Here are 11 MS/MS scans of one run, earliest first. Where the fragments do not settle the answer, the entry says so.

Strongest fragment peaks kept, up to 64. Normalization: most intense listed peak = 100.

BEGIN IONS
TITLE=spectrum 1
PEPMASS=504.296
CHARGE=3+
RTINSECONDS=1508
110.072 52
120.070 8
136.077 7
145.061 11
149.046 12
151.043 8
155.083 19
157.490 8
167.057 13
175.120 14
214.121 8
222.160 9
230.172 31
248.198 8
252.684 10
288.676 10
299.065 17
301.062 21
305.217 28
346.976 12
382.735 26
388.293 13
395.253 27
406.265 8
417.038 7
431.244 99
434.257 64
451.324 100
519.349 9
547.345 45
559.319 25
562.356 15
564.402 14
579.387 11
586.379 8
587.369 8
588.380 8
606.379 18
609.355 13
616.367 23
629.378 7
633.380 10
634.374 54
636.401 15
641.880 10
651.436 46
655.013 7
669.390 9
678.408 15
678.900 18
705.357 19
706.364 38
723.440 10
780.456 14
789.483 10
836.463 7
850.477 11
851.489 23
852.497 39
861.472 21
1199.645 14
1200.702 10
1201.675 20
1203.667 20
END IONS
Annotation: [(451.32, "y1 +K(+304.21)"), (579.39, "y2 +Q"), (636.40, "y3 +G"), (723.44, "y4 +S"), (780.46, "y5 +G"), (434.26, "b1 +(+304.21)-E"), (547.35, "b2 +L"), (634.37, "b3 +S"), (562.36, "y2-NH3"), (616.37, "b3-H2O"), (406.27, "a1"), (519.35, "a2"), (606.38, "a3"), (305.22, "intact tag")]
Best match: (+304.21)-ELSPGSGQK(+304.21) (firm)
Taxon: Mus musculus; Order not shown by the fragments: none

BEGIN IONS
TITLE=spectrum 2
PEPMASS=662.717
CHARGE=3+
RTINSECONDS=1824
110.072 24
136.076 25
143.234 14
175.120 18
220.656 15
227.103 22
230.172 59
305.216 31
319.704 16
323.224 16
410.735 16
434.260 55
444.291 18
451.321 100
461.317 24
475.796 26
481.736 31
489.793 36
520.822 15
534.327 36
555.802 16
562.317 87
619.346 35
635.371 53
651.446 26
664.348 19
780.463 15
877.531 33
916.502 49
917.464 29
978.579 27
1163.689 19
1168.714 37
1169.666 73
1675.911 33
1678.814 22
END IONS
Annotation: none
Best match: not identified

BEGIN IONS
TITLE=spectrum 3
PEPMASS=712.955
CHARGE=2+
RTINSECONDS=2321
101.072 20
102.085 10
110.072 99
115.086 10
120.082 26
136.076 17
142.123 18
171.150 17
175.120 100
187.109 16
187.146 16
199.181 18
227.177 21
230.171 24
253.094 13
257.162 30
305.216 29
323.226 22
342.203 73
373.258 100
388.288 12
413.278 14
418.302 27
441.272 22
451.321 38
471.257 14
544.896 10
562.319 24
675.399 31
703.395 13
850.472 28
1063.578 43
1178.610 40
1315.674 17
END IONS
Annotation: none
Best match: no reliable match

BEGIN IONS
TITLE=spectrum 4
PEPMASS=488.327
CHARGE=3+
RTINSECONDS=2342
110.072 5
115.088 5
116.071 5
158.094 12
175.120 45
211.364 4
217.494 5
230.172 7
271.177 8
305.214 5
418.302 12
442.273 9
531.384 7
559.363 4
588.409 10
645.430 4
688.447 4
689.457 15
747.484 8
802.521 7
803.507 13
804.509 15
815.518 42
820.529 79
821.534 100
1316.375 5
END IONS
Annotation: none
Best match: unknown

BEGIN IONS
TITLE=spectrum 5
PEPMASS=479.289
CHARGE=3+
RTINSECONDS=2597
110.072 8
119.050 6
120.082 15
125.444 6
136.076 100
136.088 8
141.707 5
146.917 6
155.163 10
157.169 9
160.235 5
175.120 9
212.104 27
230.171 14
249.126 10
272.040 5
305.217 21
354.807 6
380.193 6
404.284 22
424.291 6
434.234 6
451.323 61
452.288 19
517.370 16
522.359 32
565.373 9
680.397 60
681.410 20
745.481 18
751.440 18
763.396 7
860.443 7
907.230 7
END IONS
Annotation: [(451.32, "y1 +K(+304.21)"), (522.36, "y2 +A"), (452.29, "b1 +(+304.21)-F"), (565.37, "b2 +L"), (680.40, "b3 +D"), (751.44, "b4 +A"), (424.29, "a1"), (120.08, "F immonium"), (136.08, "Y immonium"), (305.22, "intact tag")]
Best match: (+304.21)-FLDAYAK(+304.21) (good)
Taxon: Mus musculus; Order not shown by the fragments: none

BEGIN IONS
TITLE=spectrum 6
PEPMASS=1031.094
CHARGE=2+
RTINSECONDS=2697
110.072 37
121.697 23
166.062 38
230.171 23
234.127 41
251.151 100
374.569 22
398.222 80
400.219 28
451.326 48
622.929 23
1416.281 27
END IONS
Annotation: none
Best match: not identified

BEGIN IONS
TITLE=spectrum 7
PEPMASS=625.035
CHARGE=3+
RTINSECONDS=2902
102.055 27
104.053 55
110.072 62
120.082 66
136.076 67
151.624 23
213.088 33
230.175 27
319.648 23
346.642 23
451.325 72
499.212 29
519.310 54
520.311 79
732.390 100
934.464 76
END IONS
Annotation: none
Best match: no reliable match

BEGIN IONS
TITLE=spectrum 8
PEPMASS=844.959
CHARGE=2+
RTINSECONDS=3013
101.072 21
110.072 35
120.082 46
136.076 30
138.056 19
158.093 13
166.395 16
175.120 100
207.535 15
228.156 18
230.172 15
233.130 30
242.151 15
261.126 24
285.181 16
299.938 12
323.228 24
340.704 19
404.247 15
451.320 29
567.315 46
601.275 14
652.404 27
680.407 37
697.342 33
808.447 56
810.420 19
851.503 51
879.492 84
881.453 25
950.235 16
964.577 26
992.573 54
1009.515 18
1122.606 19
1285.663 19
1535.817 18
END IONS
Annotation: none
Best match: not identified

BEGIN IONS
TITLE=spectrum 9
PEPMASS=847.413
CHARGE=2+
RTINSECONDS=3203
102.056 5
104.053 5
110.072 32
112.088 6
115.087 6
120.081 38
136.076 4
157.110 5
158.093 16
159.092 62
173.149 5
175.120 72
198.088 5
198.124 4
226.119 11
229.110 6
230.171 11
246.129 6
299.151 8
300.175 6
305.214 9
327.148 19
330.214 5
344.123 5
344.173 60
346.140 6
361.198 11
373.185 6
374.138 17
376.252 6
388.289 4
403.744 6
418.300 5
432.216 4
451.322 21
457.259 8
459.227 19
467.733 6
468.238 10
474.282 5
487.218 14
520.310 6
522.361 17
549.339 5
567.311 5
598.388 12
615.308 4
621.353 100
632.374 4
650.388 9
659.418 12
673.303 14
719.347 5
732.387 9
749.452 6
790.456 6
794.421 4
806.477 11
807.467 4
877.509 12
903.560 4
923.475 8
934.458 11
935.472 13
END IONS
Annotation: none
Best match: none found

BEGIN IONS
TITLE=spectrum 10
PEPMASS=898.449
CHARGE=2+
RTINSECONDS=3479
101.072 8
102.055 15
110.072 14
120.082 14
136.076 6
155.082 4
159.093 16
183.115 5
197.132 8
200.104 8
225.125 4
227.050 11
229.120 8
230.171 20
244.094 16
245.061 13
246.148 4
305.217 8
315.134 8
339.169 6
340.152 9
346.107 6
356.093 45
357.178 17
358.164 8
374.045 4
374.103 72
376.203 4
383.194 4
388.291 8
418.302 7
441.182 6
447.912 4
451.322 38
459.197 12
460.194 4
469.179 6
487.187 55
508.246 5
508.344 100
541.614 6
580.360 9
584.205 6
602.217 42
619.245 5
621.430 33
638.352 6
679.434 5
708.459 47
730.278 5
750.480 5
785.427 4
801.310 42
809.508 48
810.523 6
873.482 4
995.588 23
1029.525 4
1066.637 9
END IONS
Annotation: none
Best match: no reliable match

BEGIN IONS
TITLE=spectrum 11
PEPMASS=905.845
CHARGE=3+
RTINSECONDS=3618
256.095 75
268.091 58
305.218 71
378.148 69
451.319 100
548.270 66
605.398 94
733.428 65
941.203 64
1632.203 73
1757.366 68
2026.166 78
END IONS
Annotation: none
Best match: unassigned

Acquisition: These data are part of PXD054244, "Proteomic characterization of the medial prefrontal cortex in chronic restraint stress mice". The specimen is from Mus musculus. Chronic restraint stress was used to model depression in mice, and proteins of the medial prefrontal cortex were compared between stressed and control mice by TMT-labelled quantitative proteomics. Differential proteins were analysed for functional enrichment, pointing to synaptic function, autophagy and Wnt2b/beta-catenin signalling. Experimental condition: material: medial prefrontal cortex. Digestion: trypsin. MS used: Orbitrap Fusion Lumos.